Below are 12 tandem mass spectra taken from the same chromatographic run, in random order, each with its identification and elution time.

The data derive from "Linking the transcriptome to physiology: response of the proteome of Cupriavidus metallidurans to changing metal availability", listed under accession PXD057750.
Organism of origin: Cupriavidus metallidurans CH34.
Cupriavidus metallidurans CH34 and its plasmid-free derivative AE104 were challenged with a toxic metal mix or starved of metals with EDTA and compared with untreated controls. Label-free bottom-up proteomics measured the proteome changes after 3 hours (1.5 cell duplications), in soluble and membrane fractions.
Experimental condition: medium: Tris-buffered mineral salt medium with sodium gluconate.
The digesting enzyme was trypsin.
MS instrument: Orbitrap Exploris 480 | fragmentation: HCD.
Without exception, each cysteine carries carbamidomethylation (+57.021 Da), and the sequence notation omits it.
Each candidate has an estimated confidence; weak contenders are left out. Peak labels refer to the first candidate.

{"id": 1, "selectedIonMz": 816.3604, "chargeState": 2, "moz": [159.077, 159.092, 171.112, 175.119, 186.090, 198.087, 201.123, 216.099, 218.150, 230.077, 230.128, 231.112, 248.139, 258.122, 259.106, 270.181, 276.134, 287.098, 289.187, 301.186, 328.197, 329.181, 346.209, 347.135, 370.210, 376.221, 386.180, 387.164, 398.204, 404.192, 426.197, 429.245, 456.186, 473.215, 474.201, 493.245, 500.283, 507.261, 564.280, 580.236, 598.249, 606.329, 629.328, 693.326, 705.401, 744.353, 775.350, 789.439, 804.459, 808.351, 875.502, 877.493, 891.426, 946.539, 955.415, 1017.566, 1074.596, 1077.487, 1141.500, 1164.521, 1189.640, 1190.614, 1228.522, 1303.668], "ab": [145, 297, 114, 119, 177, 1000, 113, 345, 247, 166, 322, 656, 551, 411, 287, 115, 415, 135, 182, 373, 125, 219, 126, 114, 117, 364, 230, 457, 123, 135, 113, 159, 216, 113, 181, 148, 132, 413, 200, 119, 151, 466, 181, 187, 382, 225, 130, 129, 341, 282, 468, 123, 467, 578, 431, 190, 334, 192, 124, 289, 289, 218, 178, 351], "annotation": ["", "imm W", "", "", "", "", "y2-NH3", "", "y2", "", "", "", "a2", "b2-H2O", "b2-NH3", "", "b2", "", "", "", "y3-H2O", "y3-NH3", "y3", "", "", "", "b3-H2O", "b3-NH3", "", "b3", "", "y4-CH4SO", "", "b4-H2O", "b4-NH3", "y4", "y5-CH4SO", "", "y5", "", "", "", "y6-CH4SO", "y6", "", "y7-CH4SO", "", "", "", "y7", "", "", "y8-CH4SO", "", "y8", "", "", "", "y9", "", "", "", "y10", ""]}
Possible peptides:
1. QFQSWFDEAM(ox)QAK	99%
Recorded at 85.6 min

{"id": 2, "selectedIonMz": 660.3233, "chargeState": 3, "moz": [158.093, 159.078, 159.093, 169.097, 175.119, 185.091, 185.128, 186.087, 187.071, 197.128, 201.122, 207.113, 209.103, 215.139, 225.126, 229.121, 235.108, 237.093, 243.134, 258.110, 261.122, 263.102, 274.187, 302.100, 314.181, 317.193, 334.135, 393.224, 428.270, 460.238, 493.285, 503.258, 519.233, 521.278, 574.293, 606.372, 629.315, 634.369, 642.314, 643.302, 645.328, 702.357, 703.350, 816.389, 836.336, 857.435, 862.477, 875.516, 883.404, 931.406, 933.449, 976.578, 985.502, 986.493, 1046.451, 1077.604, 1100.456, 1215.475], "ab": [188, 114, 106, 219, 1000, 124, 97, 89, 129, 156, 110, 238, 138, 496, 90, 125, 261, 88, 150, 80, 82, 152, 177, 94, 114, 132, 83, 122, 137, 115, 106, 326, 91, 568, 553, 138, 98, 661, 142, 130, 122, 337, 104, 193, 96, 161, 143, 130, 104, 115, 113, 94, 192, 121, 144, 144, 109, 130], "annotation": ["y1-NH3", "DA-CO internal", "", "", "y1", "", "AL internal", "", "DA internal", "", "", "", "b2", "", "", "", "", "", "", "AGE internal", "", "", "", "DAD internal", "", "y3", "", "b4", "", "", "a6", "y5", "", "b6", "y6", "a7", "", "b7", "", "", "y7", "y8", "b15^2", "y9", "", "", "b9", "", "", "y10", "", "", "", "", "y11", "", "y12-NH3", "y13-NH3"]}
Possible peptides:
1. HAALGALLDADDNGAAGEAAR	99%
Recorded at 70.7 min

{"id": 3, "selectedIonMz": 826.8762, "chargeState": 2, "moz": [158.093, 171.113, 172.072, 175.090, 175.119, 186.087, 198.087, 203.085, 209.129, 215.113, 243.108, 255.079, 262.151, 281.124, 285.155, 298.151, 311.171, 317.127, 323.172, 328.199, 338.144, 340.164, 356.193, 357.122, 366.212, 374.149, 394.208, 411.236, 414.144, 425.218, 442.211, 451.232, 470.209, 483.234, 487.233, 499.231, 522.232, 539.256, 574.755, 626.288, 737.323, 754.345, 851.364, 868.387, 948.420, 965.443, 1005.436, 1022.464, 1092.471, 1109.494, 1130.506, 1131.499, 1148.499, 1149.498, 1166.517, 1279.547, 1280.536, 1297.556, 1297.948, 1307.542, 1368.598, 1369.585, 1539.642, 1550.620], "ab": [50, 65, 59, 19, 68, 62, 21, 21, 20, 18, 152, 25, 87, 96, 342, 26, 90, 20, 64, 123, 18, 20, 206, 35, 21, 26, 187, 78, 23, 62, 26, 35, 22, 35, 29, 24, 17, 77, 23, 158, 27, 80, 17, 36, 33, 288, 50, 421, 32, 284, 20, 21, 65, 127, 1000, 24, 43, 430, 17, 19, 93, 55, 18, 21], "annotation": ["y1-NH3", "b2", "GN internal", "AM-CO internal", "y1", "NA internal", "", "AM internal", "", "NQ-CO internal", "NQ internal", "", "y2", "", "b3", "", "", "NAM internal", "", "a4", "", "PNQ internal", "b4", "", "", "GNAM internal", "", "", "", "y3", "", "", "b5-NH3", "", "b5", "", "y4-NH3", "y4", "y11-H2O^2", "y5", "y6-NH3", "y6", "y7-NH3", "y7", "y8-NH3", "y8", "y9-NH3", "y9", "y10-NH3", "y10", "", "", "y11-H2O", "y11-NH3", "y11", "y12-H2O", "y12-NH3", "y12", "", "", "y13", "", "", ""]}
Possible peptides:
1. LGNAMGSGPNQSNYSR	99%
Recorded at 30.2 min

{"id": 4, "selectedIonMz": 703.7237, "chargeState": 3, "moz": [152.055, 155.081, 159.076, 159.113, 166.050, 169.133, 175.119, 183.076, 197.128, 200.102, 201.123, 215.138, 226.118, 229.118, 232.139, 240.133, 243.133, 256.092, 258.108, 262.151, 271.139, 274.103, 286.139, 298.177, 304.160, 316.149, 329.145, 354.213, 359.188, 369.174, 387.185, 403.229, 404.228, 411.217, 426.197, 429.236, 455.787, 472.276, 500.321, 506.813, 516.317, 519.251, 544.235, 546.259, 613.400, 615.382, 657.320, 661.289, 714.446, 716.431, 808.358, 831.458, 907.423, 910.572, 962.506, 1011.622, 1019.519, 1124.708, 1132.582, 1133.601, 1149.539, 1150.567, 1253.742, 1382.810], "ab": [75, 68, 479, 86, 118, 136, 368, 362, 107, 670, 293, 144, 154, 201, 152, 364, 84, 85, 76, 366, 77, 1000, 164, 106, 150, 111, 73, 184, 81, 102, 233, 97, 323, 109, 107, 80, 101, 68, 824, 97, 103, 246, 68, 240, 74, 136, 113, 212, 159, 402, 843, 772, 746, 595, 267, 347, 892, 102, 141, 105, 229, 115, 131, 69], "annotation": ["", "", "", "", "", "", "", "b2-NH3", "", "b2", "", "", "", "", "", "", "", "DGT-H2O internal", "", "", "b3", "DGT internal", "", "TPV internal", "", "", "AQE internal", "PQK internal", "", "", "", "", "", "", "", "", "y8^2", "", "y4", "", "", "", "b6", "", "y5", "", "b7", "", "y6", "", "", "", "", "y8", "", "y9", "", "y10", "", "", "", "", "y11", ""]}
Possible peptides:
1. AQADGTLAQEITPVTIPQKK	99%
Probable co-eluting peptide: ASVELVFDNAEGR (2+, m/z 703.85): b2 159.076, y1 175.119, y2 232.139, b4 387.185, y5 546.259, y6 661.289, y7 808.358, y8 907.423
Recorded at 76.3 min

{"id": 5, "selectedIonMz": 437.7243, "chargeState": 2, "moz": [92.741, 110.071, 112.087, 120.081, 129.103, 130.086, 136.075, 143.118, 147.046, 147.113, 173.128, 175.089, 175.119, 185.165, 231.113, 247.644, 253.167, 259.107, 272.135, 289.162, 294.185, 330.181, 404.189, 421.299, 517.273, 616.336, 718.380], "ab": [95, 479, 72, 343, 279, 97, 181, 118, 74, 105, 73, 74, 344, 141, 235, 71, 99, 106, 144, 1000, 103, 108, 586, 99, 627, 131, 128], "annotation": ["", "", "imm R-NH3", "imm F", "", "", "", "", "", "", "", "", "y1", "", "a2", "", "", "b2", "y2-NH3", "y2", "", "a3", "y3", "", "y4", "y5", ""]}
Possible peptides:
1. (pyro)-QFVIDNR	99%
Recorded at 71.4 min

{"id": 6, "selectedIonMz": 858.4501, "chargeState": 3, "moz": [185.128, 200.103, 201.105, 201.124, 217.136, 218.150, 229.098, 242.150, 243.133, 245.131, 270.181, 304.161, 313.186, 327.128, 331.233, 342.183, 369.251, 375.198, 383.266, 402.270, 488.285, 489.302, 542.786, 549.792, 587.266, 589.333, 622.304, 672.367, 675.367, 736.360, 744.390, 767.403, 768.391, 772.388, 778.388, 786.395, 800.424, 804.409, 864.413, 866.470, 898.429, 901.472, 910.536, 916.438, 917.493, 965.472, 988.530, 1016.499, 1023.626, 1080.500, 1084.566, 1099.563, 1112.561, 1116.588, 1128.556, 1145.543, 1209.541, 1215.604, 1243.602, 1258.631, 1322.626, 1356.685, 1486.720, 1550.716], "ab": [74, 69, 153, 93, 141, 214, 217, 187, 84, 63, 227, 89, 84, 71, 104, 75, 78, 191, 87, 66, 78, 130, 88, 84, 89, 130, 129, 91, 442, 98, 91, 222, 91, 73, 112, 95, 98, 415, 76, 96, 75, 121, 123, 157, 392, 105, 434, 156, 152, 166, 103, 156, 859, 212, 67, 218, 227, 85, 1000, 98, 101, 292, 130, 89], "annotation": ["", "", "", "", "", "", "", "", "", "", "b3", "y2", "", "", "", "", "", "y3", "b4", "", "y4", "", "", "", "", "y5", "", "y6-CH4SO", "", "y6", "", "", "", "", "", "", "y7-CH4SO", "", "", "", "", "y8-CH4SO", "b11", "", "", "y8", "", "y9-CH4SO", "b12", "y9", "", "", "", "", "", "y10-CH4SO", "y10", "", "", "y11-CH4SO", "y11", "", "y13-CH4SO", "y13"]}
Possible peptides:
1. IGVLVGSGIGGLPMIEDTQM(ox)TLAER	99%
Recorded at 142.4 min

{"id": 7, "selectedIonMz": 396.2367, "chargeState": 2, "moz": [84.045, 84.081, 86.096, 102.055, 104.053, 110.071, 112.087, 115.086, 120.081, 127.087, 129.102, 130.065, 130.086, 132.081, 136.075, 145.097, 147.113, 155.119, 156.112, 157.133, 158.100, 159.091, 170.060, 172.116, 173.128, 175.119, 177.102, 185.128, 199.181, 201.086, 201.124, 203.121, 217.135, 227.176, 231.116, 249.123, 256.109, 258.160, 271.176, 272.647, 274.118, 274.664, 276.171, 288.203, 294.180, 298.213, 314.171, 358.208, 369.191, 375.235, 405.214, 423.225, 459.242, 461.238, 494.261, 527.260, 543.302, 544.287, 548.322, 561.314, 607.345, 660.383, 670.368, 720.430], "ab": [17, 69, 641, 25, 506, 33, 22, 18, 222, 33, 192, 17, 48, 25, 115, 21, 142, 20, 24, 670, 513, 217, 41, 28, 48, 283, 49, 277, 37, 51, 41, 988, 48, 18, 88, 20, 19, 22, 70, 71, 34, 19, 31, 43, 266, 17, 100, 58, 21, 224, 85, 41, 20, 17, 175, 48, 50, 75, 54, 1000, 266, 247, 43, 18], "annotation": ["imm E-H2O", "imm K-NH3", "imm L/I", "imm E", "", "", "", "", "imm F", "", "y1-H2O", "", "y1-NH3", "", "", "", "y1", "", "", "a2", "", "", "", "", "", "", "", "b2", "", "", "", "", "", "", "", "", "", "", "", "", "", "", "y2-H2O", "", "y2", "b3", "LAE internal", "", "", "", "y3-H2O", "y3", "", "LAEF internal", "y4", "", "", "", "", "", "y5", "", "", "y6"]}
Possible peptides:
1. ALLAEFK	99%
Recorded at 64.4 min

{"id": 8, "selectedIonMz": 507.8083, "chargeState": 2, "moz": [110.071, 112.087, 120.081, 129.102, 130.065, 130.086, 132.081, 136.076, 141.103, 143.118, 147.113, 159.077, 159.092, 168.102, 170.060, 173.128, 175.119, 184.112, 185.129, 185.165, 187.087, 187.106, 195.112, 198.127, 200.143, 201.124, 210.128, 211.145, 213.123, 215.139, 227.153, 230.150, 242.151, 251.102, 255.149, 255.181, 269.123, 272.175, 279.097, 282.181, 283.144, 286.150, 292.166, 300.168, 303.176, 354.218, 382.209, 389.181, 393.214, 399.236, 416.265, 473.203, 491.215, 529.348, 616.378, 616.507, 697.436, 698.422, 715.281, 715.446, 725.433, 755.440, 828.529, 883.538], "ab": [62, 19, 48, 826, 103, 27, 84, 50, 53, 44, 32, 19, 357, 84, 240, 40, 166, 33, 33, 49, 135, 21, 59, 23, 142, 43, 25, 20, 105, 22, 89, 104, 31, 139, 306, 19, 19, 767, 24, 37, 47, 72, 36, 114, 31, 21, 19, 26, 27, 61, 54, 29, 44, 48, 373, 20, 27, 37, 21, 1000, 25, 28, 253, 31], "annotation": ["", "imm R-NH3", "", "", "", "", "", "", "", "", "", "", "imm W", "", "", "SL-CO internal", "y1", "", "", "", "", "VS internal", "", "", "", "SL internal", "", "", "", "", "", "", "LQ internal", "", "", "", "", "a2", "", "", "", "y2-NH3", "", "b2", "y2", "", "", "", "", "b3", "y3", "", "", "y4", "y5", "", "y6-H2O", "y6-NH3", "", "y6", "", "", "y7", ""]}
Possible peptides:
1. WIVSLLQR	99%
Recorded at 106.0 min

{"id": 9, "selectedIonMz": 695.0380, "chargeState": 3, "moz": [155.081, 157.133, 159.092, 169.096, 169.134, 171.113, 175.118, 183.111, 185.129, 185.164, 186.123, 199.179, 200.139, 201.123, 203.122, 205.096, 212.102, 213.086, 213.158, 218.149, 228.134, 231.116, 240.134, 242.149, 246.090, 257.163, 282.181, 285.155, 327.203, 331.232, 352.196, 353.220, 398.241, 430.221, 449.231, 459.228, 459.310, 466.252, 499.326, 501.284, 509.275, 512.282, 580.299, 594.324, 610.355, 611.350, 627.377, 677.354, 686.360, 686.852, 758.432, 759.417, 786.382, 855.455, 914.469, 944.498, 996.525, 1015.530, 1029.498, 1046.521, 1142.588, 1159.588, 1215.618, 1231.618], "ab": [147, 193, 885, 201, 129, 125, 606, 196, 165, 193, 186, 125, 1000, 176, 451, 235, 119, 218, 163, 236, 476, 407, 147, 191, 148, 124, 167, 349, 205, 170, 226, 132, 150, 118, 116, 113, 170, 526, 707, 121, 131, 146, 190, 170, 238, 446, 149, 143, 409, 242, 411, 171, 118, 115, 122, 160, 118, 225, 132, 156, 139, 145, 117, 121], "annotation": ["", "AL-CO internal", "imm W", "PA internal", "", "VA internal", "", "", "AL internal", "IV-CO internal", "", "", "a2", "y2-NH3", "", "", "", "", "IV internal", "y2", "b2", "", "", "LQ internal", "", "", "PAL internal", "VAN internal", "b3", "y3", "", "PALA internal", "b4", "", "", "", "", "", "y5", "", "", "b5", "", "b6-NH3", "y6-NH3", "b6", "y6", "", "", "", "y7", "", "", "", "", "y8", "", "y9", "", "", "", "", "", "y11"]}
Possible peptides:
1. NIVANVLQSEAWMQPALAK	99%
Recorded at 138.4 min

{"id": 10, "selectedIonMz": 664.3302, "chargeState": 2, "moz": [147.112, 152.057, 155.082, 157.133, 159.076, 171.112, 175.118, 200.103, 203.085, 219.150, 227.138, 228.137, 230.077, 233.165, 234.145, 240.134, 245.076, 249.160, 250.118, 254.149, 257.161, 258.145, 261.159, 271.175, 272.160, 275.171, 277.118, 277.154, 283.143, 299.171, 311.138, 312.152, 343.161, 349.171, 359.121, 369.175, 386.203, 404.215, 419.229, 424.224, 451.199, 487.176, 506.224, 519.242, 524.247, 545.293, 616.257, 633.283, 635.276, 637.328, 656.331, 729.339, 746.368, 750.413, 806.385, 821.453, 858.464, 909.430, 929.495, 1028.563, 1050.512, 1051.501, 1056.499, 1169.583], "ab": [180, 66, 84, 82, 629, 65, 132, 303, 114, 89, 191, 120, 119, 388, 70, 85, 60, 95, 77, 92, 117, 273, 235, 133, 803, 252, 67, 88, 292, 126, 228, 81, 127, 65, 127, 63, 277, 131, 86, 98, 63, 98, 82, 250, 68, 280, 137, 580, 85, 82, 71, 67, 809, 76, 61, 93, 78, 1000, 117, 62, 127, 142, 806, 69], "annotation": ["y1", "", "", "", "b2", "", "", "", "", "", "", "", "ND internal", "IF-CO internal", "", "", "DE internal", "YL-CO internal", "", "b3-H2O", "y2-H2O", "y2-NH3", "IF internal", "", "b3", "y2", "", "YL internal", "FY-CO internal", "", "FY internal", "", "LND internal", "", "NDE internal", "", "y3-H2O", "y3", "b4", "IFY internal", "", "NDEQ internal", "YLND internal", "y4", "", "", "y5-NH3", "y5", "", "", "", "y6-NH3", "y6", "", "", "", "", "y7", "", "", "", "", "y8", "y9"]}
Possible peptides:
1. SAIFYLNDEQK	99%
Recorded at 70.3 min

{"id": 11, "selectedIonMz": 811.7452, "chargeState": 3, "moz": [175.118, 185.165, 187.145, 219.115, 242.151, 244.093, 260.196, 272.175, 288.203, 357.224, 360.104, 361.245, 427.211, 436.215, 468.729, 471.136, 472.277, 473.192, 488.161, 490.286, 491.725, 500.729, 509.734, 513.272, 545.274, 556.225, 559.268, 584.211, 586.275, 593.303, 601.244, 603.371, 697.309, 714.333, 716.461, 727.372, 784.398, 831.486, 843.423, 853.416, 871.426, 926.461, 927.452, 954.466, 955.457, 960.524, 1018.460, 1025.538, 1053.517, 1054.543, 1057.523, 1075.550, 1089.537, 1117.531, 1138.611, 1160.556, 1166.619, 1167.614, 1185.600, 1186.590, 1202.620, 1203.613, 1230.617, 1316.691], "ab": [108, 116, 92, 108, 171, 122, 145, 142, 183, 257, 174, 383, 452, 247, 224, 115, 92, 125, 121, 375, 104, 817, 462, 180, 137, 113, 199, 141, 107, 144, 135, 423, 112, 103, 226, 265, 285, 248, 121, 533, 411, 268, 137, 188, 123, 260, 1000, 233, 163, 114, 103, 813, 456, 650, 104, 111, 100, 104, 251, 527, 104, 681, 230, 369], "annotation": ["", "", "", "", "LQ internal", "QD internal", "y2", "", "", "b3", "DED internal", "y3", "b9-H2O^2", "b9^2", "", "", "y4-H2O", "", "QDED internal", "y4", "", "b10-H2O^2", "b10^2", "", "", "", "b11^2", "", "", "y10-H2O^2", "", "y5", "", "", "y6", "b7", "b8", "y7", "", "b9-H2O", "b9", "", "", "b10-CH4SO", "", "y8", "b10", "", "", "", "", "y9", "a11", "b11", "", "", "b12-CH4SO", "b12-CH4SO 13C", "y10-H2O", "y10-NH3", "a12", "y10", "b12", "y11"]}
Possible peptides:
1. LSRPSGEGSM(ox)VLQDEDILETIK	99%
Recorded at 97.6 min

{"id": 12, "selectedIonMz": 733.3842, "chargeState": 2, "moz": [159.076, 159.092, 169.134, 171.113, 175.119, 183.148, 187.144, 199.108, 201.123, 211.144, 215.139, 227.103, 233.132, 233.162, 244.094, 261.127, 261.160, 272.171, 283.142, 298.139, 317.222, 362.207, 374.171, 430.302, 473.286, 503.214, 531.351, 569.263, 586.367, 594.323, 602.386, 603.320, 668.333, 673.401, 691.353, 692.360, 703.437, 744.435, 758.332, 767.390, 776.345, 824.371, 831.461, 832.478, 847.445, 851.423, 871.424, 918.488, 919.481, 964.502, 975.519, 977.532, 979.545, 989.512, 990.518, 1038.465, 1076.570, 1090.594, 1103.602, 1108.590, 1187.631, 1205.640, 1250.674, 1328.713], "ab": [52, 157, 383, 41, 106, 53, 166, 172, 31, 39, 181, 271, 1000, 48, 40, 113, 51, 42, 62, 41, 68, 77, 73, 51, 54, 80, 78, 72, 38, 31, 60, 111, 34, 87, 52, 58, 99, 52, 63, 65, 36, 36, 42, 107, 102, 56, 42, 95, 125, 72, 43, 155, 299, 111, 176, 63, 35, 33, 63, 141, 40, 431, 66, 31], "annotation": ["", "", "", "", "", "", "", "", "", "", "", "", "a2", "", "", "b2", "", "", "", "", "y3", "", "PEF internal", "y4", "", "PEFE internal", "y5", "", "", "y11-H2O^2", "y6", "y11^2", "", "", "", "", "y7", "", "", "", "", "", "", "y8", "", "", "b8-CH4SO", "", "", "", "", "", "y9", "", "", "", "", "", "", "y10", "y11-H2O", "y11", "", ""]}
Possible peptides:
1. M(ox)LPEFETATLGLK	99%
Probable co-eluting peptide: TIFIAAGVGSFQPR (2+, m/z 732.40): y1 175.119, b2 215.139, y2 272.171, b3 362.207, y6 691.353, y8 847.445, y10 989.512
Recorded at 105.5 min